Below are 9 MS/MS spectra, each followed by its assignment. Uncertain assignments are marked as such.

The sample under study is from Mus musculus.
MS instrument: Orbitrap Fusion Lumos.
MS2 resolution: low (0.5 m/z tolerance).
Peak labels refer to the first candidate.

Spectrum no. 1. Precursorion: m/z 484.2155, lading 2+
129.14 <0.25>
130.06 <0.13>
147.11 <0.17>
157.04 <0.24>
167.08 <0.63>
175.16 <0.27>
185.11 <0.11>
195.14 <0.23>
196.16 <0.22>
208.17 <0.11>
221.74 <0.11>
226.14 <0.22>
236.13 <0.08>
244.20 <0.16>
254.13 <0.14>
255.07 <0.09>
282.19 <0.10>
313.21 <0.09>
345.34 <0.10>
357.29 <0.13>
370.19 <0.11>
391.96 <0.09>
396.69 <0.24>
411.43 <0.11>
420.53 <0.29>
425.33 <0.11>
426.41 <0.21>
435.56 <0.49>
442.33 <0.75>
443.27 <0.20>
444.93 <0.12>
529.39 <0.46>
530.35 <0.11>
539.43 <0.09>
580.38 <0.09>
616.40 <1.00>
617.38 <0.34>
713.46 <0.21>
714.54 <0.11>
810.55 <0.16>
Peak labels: 175.16 y1; 345.34 y3; 442.33 y4; 221.74 y4^2; 529.39 y5; 616.40 y6; 713.46 y7; 357.29 y7^2; 255.07 b2; 425.33 y4-NH3; 157.04 b2-H3PO4; 254.13 b3-H3PO4; 435.56 parent-H3PO4^2; 443.27 y4+i; 530.35 y5+i; 617.38 y6+i; 714.54 y7+i
Rank 1: SS[Phospho]PSSPAVR
Confidence in the match: very likely, 85%
Runners-up: S[Phospho]SPSSPAVR - long shot, 15%
The site of the modification is ambiguous.
Formula: C36H63N12O17P
Species: Mus musculus
Precursor neutral mass: 966.416 Da

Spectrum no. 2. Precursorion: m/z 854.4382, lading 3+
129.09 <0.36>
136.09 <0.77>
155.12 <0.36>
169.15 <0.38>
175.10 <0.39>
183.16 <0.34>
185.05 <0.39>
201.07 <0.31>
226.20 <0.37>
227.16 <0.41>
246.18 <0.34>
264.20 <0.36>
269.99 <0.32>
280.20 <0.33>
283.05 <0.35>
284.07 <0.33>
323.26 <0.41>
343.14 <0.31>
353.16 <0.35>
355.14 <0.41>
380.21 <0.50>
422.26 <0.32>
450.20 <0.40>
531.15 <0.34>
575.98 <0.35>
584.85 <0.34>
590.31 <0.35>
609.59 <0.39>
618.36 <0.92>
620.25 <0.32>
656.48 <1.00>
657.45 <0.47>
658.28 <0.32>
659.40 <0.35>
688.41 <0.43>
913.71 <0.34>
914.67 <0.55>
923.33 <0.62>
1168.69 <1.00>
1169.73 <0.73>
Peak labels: none
Rank 1: unidentified
Precursor neutral mass: 2560.293 Da

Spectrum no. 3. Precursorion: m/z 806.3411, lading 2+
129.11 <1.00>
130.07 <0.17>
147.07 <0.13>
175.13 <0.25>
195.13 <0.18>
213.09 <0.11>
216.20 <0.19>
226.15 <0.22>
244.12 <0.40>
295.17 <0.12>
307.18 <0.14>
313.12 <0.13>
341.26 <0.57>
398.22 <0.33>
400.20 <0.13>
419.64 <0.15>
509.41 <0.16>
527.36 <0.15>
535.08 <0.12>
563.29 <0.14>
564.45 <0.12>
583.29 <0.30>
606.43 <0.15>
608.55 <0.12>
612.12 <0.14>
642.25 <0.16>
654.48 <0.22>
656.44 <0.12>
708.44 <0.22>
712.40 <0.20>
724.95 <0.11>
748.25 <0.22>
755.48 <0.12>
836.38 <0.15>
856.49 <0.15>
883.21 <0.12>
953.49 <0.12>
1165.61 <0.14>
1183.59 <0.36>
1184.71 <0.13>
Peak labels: 147.07 y1; 244.12 y2; 341.26 y3; 398.22 y4; 527.36 y5; 642.25 y6; 755.48 y7; 856.49 y8; 129.11 y1-H2O; 226.15 y2-H2O; 1183.59 y11-H3PO4; 656.44 y12-H3PO4^2; 313.12 b3-H2O; 400.20 b4-H3PO4; 175.13 a2; 1184.71 y11-H3PO4+i
Rank 1: DSKS[Phospho]EETLDEGPPK
Confidence in the match: likely, 80%
Runners-up: DS[Phospho]KSEETLDEGPPK - long shot, 15%
The site of the modification is ambiguous.
Species: Mus musculus
Precursor neutral mass: 1610.668 Da

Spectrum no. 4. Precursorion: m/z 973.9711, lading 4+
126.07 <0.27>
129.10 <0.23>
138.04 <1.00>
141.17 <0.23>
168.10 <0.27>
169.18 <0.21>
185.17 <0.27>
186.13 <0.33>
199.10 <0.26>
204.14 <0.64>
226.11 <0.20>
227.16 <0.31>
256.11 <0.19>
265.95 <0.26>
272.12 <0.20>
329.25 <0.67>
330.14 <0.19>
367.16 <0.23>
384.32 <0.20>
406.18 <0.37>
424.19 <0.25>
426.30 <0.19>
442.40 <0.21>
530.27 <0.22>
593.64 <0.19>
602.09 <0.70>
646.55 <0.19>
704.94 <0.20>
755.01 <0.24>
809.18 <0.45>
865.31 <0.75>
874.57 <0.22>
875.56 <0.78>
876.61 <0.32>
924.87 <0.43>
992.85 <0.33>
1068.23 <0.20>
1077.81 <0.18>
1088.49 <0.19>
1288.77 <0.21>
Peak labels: none
Rank 1: none found
Precursor neutral mass: 3891.855 Da

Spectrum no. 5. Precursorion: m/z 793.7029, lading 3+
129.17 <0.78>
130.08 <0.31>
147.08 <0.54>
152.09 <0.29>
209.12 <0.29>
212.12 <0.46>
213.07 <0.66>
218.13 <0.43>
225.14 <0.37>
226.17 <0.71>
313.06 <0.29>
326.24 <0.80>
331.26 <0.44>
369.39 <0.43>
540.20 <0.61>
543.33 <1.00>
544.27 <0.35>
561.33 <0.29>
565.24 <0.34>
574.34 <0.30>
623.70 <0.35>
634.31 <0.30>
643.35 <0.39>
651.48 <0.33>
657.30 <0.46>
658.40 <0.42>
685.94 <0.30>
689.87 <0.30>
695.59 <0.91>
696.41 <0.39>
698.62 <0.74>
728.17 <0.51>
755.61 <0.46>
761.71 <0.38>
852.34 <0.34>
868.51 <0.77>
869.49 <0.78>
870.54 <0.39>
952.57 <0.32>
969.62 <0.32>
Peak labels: 147.08 y1; 218.13 y2; 331.26 y3; 543.33 y5; 657.30 y6; 868.51 y8; 226.17 b2; 540.20 b5; 952.57 b9; 313.06 y3-H2O; 685.94 y20-H3PO4^3; 209.12 b2-NH3; 544.27 y5+i
Rank 1: KPNTVSTSHSGSFT[Phospho]PNNPDLAK
Confidence in the match: long shot, 30%
Runners-up: KPNTVSTSHSGS[Phospho]FTPNNPDLAK - long shot, 25%; KPNTVSTSHS[Phospho]GSFTPNNPDLAK - long shot, 20%; KPNTVSTS[Phospho]HSGSFTPNNPDLAK - long shot, 10%
The site of the modification is ambiguous.
Species: Mus musculus
Precursor neutral mass: 2378.087 Da

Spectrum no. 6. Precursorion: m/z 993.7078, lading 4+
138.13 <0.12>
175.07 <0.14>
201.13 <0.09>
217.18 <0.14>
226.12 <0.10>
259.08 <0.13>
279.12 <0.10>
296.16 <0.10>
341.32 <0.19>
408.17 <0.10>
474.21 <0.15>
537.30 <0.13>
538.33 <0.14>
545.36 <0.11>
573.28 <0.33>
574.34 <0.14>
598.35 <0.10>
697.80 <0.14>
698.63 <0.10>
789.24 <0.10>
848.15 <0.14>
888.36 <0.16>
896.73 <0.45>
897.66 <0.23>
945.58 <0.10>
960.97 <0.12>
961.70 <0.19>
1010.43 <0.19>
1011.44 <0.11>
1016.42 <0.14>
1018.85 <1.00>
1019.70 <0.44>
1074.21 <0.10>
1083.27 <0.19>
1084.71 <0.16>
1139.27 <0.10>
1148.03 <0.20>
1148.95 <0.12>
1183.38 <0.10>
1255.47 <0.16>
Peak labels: none
Rank 1: unassigned
Precursor neutral mass: 3970.802 Da

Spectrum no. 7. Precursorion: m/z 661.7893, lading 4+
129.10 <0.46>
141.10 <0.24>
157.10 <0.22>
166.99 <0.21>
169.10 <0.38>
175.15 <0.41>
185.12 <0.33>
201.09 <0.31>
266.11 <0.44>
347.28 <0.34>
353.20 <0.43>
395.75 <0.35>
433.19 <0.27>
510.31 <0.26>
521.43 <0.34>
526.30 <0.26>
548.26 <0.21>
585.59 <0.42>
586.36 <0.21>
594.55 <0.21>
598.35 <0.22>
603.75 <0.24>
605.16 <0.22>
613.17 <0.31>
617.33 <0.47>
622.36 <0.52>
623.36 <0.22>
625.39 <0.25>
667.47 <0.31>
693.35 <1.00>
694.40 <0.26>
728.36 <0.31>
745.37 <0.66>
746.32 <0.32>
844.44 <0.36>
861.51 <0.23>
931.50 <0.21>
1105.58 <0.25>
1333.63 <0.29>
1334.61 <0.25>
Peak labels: 175.15 y1; 433.19 y3; 548.26 y4; 266.11 b3; 622.36 b7; 693.35 b8; 347.28 b8^2; 395.75 b9^2; 861.51 b10; 157.10 y1-H2O; 617.33 y5-H3PO4; 745.37 y6-H3PO4; 931.50 y8-H3PO4; 1105.58 y10-H3PO4; 1333.63 y12-H3PO4; 667.47 y12-H3PO4^2; 598.35 b14-H2O^2; 623.36 b7+i; 694.40 b8+i; 746.32 y6-H3PO4+i
Rank 1: GHAPSTAAPAPSPAPMSSSVQS[Phospho]DEER
Confidence in the match: likely, 70%
Runners-up: GHAPSTAAPAPS[Phospho]PAPMSSSVQSDEER - long shot, 20%
The site of the modification is ambiguous.
Species: Mus musculus
Precursor neutral mass: 2643.128 Da

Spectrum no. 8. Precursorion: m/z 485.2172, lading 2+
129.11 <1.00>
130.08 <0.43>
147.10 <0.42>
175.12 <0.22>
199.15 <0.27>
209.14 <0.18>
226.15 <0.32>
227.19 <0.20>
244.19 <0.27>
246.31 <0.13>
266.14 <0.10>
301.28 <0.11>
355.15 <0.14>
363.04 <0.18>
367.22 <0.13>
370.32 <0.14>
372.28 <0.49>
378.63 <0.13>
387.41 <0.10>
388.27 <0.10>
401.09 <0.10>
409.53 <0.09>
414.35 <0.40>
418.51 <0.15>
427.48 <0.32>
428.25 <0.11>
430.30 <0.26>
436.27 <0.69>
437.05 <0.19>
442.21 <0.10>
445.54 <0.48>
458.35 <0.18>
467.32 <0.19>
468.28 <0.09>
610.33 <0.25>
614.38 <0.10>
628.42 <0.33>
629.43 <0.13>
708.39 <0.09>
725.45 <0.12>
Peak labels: none
Rank 1: none found
Precursor neutral mass: 968.420 Da

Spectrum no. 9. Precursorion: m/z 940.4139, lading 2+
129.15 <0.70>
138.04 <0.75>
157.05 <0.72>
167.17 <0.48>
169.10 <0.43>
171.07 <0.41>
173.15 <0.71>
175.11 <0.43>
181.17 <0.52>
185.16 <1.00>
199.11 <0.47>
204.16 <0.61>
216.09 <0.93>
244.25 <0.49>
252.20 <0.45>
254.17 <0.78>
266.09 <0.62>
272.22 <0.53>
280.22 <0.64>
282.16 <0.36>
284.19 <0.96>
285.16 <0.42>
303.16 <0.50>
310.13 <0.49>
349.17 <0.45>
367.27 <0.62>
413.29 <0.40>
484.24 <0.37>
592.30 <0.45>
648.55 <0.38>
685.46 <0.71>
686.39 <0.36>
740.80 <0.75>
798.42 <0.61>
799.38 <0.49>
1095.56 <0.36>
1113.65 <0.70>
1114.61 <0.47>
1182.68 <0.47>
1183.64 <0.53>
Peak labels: 284.19 y2; 413.29 y3; 484.24 y4; 685.46 y6; 798.42 y7; 1113.65 y10; 740.80 y13^2; 216.09 b2; 303.16 b3; 129.15 y1-H2O; 199.11 b2-NH3; 686.39 y6+i; 1114.61 y10+i
Rank 1: TNSPSIS[Phospho]PSMLSNAEHK
Confidence in the match: likely, 80%
Runners-up: TNSPSISPS[Phospho]MLSNAEHK - long shot, 5%; TNSPS[Phospho]ISPSMLSNAEHK - long shot, 5%
The site of the modification is ambiguous.
Species: Mus musculus
Precursor neutral mass: 1878.813 Da